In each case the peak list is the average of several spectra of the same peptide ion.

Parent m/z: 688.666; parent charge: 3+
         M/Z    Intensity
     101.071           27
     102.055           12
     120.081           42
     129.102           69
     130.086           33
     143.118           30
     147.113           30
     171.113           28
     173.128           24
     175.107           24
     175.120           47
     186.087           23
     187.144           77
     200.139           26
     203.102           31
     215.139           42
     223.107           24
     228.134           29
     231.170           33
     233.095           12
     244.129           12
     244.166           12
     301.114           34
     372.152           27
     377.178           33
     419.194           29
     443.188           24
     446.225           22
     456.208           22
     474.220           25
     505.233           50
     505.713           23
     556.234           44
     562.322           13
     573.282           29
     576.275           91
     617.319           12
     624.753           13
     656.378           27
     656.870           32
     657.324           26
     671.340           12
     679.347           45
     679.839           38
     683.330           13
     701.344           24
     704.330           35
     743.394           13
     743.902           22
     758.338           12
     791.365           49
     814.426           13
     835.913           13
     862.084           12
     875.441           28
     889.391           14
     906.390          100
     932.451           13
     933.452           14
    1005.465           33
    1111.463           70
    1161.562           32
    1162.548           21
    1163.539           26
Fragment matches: 175.12 -> y1, 377.18 -> y3, 505.23 -> y4, 576.28 -> y5, 704.33 -> y6, 791.37 -> y7, 906.39 -> y8, 1005.47 -> y9, 1163.54 -> y11, 203.10 -> b2, 474.22 -> b5, 573.28 -> b6, 701.34 -> b7, 814.43 -> b8, 456.21 -> b5-18, 683.33 -> b7-18, 175.11 -> a2, 446.23 -> a5, 101.07 -> Q immonium
Proposed sequence: TTDGVVQLSGTVDSQAQSDR (prob. 99%)
Protein match: Osmotically-inducible protein Y (osmY, P0AFH8)

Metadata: This sample is of Escherichia coli origin. For these spectra the fragmentation method was HCD.